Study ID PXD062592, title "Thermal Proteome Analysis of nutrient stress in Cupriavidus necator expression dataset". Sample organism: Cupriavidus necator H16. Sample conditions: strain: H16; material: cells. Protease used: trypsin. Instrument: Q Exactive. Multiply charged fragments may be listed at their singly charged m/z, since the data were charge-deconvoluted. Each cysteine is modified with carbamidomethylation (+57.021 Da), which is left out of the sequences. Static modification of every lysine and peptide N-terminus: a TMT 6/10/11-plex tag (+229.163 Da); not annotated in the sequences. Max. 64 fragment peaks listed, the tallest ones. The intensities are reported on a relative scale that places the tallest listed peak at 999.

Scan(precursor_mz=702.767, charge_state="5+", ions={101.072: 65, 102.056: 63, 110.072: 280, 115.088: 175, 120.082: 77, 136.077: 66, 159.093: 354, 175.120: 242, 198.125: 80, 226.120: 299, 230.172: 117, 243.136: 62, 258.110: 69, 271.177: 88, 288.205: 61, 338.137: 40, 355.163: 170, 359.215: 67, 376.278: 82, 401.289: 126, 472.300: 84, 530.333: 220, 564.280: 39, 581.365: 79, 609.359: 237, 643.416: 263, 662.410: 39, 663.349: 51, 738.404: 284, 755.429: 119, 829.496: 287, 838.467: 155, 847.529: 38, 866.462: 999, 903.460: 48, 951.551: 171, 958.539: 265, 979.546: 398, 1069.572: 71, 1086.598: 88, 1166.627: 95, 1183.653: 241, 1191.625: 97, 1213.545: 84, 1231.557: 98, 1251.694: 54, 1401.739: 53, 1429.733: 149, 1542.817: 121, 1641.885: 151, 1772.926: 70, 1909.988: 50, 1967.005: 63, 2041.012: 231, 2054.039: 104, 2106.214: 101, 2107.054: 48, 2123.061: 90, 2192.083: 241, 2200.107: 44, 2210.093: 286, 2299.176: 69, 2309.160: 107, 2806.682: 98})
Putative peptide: EIHEQIPDTHLVMHGSSSVPQEWLEIIR (prob. 0.99)
Matched intensity: 81% | Bonds covered: 23 of 27 | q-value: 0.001 | Precursor neutral mass: 3508.799 Da
Peak assignments: 866.462 b5, 979.546 b6, 159.093 immonium W, 226.120 int(PQ), 829.496 y6, 2210.093 b18-H2O, 738.404 b4, 110.072 immonium H, 958.539 y7, 643.416 y5, 175.120 y1, 1183.653 y9, 609.359 b3, 530.333 y4, 951.551 a6, 355.163 int(PQE), 838.467 a5, 1641.885 b12, 1429.733 b10, 401.289 y3, 1542.817 b11, 230.172 intact tag, 2309.160 b19-H2O, 2054.039 b16, 1191.625 b8, 1166.627 y9-NH3, 2123.061 b17-H2O, 1086.598 y8, 271.177 y2-NH3, 472.300 b2, 198.125 int(PQ-CO), 581.365 a3, 1069.572 y8-NH3, 1772.926 b13, 258.110 int(EQ), 359.215 b1, 101.072 immonium Q, 1967.005 b15, 102.056 immonium E, 243.136 int(LE), 288.205 y2, 1401.739 a10, 663.349 int(PDTHLV), 1909.988 b14, 564.280 int(PDTHL)